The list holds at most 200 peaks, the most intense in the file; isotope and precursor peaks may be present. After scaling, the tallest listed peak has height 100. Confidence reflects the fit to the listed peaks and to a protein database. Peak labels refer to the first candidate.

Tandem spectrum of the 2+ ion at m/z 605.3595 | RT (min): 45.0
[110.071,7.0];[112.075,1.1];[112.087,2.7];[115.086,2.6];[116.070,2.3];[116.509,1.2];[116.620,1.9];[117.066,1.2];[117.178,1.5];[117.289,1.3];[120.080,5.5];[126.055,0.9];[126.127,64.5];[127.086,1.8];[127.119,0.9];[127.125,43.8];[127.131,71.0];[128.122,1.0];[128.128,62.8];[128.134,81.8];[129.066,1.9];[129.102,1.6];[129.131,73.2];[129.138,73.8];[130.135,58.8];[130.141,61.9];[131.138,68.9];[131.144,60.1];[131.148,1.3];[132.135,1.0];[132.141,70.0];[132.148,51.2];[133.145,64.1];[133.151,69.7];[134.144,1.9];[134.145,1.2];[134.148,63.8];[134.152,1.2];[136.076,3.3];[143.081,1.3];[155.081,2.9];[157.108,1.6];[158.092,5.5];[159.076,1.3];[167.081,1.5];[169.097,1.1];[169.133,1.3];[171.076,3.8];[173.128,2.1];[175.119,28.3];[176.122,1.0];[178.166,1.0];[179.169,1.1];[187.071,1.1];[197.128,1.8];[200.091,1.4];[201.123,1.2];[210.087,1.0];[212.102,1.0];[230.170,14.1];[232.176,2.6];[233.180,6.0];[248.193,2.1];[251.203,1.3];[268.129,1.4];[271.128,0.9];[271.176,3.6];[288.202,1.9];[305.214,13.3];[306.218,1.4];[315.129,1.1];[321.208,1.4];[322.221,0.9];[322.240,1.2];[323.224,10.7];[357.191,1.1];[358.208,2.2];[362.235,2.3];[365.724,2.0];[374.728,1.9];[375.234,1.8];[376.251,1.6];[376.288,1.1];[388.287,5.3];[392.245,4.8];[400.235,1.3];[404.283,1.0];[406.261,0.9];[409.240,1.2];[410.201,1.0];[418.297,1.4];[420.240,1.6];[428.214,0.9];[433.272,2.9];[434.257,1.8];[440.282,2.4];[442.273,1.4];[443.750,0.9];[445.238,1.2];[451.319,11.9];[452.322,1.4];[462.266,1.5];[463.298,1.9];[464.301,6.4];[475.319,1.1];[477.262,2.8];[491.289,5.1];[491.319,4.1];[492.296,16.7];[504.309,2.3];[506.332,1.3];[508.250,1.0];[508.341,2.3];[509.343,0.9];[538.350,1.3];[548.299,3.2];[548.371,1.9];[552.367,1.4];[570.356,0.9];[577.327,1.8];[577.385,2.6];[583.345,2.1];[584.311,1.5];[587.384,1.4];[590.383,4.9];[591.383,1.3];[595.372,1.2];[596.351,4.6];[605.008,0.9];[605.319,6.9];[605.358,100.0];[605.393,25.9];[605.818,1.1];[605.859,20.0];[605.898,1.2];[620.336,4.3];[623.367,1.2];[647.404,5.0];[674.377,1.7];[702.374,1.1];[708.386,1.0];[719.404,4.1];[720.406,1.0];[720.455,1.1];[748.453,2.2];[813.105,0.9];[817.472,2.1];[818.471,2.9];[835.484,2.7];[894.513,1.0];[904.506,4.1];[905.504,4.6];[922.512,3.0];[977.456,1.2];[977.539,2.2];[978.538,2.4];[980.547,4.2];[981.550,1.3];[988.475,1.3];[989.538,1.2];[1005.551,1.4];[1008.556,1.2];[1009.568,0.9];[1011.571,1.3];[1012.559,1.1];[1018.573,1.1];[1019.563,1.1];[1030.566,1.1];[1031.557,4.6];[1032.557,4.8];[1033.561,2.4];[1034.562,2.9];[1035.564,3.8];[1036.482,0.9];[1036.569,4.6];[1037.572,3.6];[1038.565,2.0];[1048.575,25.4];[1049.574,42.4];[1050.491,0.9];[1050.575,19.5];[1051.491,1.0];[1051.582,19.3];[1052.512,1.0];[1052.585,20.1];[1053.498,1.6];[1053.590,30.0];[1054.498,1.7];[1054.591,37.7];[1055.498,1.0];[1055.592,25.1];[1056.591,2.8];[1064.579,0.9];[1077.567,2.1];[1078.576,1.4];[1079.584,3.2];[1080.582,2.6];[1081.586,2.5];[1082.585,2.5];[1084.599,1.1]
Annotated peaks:
- 175.119: y(1)+ +R
- 288.202: y(2)+ +L
- 462.266: y(4)+ +SS
- 620.336: y(6)+ +GT
- 719.404: y(7)+ +V
- 818.471: y(8)+ +V
- 392.245: b(1)+ +(tmtpro)-S
- 491.319: b(2)+ +V
- 590.383: b(3)+ +V
- 647.404: b(4)+ +G
- 748.453: b(5)+ +T
- 835.484: b(6)+ +S
- 922.512: b(7)+ +S
- 157.108: y(1)-H2O+
- 158.092: y(1)-NH3+
- 271.176: y(2)-NH3+
- 358.208: y(3)-NH3+
- 445.238: y(4)-NH3+
- 702.374: y(7)-NH3+
- 817.472: b(6)-H2O+
- 904.506: b(7)-H2O+
- 720.455: a(5)+
- 596.351: p-H2O++
- 605.358: p++
- 112.087: Imm-R-NH3
- 305.214: cleaved tag
- 126.127: tag reporter
- 127.119: tag reporter
- 127.125: tag reporter
- 127.131: tag reporter
- 128.122: tag reporter
- 128.128: tag reporter
- 128.134: tag reporter
- 129.131: tag reporter
- 129.138: tag reporter
- 130.135: tag reporter
- 130.141: tag reporter
- 131.138: tag reporter
- 131.144: tag reporter
- 131.148: tag reporter
- 132.135: tag reporter
- 132.141: tag reporter
- 132.148: tag reporter
- 133.145: tag reporter
- 133.151: tag reporter
- 134.144: tag reporter
- 134.145: tag reporter
- 134.148: tag reporter
- 134.152: tag reporter
- 176.122: y(1)+ 13C
- 306.218: cleaved tag 13C
- 591.383: b(3)+ 13C
- 605.859: p++ 13C
- 720.406: y(7)+ 13C
- 905.504: b(7)-H2O+ 13C
Ranked matches:
  (tmtpro)-SVVGTSSLR (very strong)
Mods: a TMTpro tag on the N-terminus; Molecular formula: C45[13C]7H93N13[15N]2O17; Calculated monoisotopic mass: 1208.7049 Da; Precursor mass error: -0.4 ppm; Protein: Porphobilinogen deaminase (HMBS, P08397); Protein's organism: Homo sapiens; Precursor neutral mass: 1208.704 Da; Residues the ladder does not order: none

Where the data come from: The sample material stems from Homo sapiens. Cleaved with trypsin. Mass spectrometer: Orbitrap Exploris 480. Fragmentation method: HCD.